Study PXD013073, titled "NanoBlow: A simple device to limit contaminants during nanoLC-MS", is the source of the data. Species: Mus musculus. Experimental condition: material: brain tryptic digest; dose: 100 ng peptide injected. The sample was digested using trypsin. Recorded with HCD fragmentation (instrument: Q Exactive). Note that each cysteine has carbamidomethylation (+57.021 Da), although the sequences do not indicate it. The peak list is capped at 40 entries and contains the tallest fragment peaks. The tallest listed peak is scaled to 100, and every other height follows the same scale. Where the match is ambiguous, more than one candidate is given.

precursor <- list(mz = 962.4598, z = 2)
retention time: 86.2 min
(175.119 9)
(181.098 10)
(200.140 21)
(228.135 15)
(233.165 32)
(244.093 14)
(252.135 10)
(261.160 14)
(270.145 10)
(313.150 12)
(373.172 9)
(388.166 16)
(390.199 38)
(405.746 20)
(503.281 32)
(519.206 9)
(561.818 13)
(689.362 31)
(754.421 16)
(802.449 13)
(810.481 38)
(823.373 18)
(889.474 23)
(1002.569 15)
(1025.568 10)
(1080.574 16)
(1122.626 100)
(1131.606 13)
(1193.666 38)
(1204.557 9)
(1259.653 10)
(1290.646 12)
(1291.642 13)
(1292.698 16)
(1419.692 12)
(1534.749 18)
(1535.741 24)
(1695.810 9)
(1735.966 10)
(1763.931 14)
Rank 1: FLQ[+0.9840]DCQELSLWINEK
Match confidence: tentative
Alternatives: FLQDCQELSLWINEK with an M+1 precursor (tentative)
Either deamidation, or the instrument picked a heavier isotope.
Source protein: Spectrin beta chain, non-erythrocytic 1 (Sptbn1, Q62261) | Residues: 1280-1294 | Species: Mus musculus | Neutral mass: 1922.905 Da
Fragment ions, taking the likeliest candidate:
| m/z | ion |
|---|---|
| 503.281 | y4 |
| 689.362 | y5 |
| 802.449 | y6 |
| 889.474 | y7 |
| 1002.569 | y8 |
| 1131.606 | y9 |
| 1259.653 | y10 |
| 1419.692 | y11 |
| 261.160 | b2 |
| 390.199 | b3 |
| 1534.749 | b12 |
| 823.373 | y13-H2O²⁺ |
| 373.172 | b3-NH3 |
| 233.165 | a2 |
| 1535.741 | b12 iso1 |